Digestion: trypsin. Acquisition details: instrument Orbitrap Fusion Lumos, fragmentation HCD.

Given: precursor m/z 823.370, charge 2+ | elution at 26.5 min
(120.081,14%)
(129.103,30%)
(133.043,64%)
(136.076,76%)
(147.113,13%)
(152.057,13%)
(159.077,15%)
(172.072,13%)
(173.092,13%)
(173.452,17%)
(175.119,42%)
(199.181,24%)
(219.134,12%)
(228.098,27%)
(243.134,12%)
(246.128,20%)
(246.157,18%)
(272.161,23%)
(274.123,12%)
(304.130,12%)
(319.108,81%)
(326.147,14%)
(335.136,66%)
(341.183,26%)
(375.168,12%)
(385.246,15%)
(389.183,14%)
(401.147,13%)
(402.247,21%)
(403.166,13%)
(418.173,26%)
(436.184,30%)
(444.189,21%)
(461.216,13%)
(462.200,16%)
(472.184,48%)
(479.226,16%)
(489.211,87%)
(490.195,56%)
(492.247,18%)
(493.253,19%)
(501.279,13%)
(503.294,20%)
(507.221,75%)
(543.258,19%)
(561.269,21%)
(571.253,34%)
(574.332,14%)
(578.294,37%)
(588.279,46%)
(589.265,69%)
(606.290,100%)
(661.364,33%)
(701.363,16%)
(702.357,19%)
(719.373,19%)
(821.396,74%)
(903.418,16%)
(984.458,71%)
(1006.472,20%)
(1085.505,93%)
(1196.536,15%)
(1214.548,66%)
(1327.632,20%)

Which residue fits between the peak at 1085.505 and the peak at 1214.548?
Observed 129.043, residue mass 129.043, matched to glutamate (E).

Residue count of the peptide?
15 residues.

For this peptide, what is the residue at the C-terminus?
R = arginine.

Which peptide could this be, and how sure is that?
TGC(cam)LETYC(cam)SATGVAR (very strong)

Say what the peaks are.
y10 = 1085.51 | b3 = 319.11 | Y immonium = 136.08 | y8 = 821.40 | y9 = 984.46 | y11 = 1214.55 | C(cam) immonium = 133.04 | y1 = 175.12 | y7 = 661.36 | y4 = 402.25 | y5 = 503.29 | y12 = 1327.63 | y10++ = 543.26 | y2 = 246.16 | y11-H2O = 1196.54 | b2 = 159.08 | y6 = 574.33 | int C(cam)LE = 403.17

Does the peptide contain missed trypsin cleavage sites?
No.

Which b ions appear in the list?
b2 and b3.

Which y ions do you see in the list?
y1, y2, y4, y5, y6, y7, y8, y9, y10, y11 and y12.

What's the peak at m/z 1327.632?
m/z 1327.632 is due to y12, that is, the last 12 residues (LETYCSATGVAR), charge 1+.